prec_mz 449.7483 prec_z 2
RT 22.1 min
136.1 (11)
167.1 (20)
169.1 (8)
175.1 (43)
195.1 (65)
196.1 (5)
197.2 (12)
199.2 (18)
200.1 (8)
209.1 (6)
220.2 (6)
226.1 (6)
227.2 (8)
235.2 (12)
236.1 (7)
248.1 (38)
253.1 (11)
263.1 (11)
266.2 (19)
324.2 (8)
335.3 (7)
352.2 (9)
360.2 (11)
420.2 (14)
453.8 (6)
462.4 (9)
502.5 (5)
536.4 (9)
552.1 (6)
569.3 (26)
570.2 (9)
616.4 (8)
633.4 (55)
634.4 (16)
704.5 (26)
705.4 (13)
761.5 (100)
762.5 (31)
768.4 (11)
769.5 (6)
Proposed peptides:
* HGAPVYVR (0.99)
Modifications: none; Chemical formula: C41H63N13O10; Calculated mass: 897.4821 Da; Intensity explained: 64%; Measured neutral mass: 897.482 Da; Order taken from the database: Y6-V7
Marked peaks: 136.1 imm. Y; 167.1 a2; 175.1 y1; 195.1 b2; 266.2 b3; 335.3 a4; 420.2 y3-NH3; 462.4 b5; 536.4 y4; 616.4 y5-NH3; 633.4 y5; 634.4 y5 isotope; 704.5 y6; 705.4 y6 isotope; 761.5 y7; 762.5 y7 isotope

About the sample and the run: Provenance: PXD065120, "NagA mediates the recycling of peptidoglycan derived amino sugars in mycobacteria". The sample originates from Mycolicibacterium smegmatis. Sample conditions: material: whole cells; medium: Middlebrook 7H9; time: mid-exponential phase (OD600 0.8); genotype: nagA deletion mutant. Cleaved with trypsin. Measured on Orbitrap Fusion. Fragment masses are of low resolution, good to about 0.5 m/z.